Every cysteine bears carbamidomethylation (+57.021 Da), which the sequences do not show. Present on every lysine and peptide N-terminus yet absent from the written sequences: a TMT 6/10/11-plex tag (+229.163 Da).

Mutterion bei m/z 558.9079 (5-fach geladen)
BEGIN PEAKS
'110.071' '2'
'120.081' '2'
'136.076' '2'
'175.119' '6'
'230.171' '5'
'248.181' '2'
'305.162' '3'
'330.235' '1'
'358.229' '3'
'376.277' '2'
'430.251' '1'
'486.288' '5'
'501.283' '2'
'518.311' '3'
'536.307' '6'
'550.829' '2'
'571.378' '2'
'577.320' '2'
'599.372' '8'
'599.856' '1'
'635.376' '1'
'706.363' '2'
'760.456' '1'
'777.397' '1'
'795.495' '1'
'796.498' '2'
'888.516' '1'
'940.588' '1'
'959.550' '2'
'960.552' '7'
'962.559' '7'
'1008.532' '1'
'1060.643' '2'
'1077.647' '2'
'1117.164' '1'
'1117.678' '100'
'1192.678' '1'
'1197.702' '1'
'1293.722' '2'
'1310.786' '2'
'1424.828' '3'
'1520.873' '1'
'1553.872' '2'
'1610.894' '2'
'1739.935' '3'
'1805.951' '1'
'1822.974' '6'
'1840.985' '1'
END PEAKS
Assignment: AVKSSEHINEGETAMLVCK
Conf.: confident
Modified residues: only the fixed ones | Error: +0.2 ppm | Explained intensity: 18% | Bonds covered: 11 of 18 | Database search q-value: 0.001 | Species: Homo sapiens | Residues whose order the peaks leave open: A1-E6, A14-L16
Identified fragments:
- imm(H), 110.071
- tag ion, 230.171
- y(1), 376.277
- y(2), 536.307
- y(3), 635.376
- b(6), 1060.643
- b(7), 1197.702
- b(8), 1310.786
- b(9), 1424.828
- b(10), 1553.872
- b(11), 1610.894
- b(12), 1739.935
- b(13)-H2O, 1822.974
- b(13), 1840.985

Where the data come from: The sample material stems from Homo sapiens. Sample conditions: strain: iPSC line with NKX2-1 GFP and SFTPC tdTomato reporters; material: iPSC-derived alveolar epithelial type 2 cells; genotype: doxycycline-inducible KRAS G12D in AAVS1; extract: whole proteome; tmt mix: doxycycline vs vehicle. Protein cleavage by trypsin. Measurements were performed with Q Exactive HF-X as the instrument. Fragment peaks have been charge-reduced to 1+ wherever their charge could be determined.